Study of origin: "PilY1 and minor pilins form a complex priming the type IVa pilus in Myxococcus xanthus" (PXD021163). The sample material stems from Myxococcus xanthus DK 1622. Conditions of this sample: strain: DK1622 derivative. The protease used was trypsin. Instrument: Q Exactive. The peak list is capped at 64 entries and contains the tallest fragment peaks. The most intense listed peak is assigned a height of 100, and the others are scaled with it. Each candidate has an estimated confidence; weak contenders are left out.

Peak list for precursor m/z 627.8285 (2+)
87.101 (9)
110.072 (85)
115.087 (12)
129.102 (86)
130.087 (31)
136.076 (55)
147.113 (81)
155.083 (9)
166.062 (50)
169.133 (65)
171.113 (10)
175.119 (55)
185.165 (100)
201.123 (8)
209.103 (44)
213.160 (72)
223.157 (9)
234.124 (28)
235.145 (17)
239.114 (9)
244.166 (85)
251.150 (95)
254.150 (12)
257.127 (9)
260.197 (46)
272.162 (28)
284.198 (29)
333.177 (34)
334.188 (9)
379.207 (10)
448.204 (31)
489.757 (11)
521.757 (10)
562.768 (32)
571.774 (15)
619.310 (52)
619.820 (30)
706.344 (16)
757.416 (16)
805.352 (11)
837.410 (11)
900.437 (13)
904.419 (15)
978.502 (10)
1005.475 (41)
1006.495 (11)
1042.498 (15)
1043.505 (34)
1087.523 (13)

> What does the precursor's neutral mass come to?
Take the m/z, subtract 1.00728, multiply what remains by 2, and you get 1253.642 Da.

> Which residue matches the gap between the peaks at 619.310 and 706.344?
Gap of 87.034 observed, consistent with residue mass 87.032 for serine (S).

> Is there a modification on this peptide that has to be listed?
Yes, the peptide bears oxidation on M9.

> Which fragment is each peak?
147.11 (y1 +K), 260.20 (y2 +L), 619.31 (y5 +PM[Oxidation]D), 706.34 (y6 +S), 900.44 (y8 +GH), 1042.50 (y10 +AA), 521.76 (y10^2), 213.16 (b2 +LV), 284.20 (b3 +A), 129.10 (y1-H2O), 130.09 (y1-NH3), 978.50 (y10-CH4SO), 489.76 (y10-CH4SO^2), 562.77 (y11-NH3^2), 185.17 (a2), 110.07 (H immonium)

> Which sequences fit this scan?
LVAAGHSPM[Oxidation]DLK (confidence 0.99)

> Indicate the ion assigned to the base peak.
The ion a2 accounts for m/z 185.165: the first 2 residues (LV), charge 1+, minus CO.

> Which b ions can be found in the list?
b2 and b3.

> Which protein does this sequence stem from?
Chaperonin GroEL 1 (groEL1, Q1D3Y5), residues 106 to 117.

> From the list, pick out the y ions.
y1, y2, y5, y6, y8 and y10.